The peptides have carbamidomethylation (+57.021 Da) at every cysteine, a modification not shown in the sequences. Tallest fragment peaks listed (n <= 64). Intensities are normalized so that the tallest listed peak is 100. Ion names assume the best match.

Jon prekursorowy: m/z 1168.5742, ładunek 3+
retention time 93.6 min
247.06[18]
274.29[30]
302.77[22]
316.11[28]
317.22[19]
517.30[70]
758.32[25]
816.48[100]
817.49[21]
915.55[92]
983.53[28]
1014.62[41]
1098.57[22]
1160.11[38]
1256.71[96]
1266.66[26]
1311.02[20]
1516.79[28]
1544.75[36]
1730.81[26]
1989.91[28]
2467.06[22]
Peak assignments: int EGE = 316.11, y3 = 317.22, y5 = 517.30, y8 = 816.48, y9 = 915.55, b9 = 983.53, y10 = 1014.62, b10 = 1098.57, y12 = 1256.71, b12-H2O = 1266.66, b14 = 1544.75, b16 = 1730.81
First choice: NTSFHGILLDSVMEGEEEMQNQVVSLVAEGIK (90%)
Elemental formula: C150H243N39O53S2
Precursor mass error: +1.4 ppm
Share of listed intensity explained: 70%
Protein's organism: Drosophila melanogaster
Measured neutral mass: 3502.701 Da
Order taken from the database: N1-L9, S11-E14, G15-E16, E17-Q20, N21-Q22, S25-V27, A28-E29, G30-K32

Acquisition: The sample was prepared from Drosophila melanogaster. Sample conditions: material: flight muscle. The protein sample was treated with trypsin for digestion. Instrument: Q Exactive HF (fragmentation by HCD).